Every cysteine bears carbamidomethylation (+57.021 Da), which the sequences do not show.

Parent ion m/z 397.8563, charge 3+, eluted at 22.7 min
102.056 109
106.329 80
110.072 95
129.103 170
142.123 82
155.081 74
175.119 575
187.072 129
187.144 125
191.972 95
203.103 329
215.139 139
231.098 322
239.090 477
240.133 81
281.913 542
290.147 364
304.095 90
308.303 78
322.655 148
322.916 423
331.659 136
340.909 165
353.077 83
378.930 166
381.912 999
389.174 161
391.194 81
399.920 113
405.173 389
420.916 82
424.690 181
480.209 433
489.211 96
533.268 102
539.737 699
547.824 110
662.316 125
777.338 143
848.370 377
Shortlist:
  ITEADEKN[Deamidated]DR (confident)
Mods: deamidation on N8
Monoisotopic mass: 1190.5415 Da
Precursor mass error: +4.7 ppm
Share of listed intensity explained: 55%
Cleavages seen: 9 of 9
Protein: Large ribosomal subunit protein mL46 (MRPL46, Q9H2W6)
Location: 137-146
Protein's organism: Homo sapiens
Residues the ladder does not order: none
Fragment assignments: 175.119 is y1, 290.147 is y2, 405.173 is y3, 533.268 is y4, 662.316 is y5, 331.659 is y5^2, 777.338 is y6, 389.174 is y6^2, 848.370 is y7, 424.690 is y7^2, 489.211 is y8^2, 539.737 is y9^2, 215.139 is b2, 322.655 is y5-H2O^2, 480.209 is y8-H2O^2, 187.144 is a2, 187.072 is internal-AD, 203.103 is internal-TE-CO, 231.098 is internal-TE, 102.056 is immonium E

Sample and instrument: The sample material stems from Homo sapiens. Experimental condition: material: colorectal tissue, microdissected cells (FFPE); clinical group: adenoma. The digest was prepared with trypsin. Fragmented using HCD.